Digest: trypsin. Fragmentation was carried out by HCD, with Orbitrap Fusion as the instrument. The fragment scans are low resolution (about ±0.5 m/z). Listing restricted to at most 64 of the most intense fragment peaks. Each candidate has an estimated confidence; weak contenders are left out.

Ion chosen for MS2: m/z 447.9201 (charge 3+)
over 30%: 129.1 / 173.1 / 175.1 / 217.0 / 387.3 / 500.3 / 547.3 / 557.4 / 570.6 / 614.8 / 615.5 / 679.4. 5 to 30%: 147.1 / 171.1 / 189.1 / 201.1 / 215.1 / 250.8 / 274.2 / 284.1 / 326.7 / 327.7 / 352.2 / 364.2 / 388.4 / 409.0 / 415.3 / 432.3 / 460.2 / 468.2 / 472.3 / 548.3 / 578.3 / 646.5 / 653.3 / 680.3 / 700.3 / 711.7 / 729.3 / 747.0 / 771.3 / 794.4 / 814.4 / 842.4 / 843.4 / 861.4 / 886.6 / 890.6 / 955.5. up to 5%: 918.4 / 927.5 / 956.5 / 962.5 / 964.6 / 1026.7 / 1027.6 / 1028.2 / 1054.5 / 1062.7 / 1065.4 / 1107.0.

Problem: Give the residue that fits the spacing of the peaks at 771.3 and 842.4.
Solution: Subtraction gives 71.1, which matches the residue mass of alanine (A) (71.0).

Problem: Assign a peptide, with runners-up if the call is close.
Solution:
* IDAREDAAILVR | firm, 99%

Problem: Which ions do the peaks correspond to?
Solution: 614.8 -> y11 2+, 557.4 -> y10 2+, 387.3 -> y3, 175.1 -> y1, 500.3 -> y4, 842.4 -> b8, 201.1 -> a2, 771.3 -> b7, 274.2 -> y2, 250.8 -> y4 2+, 388.4 -> y3 13C, 700.3 -> b6, 843.4 -> b8 13C, 955.5 -> b9, 886.6 -> y8, 927.5 -> a9, 956.5 -> b9 13C

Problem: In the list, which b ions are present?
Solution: b6, b7, b8 and b9.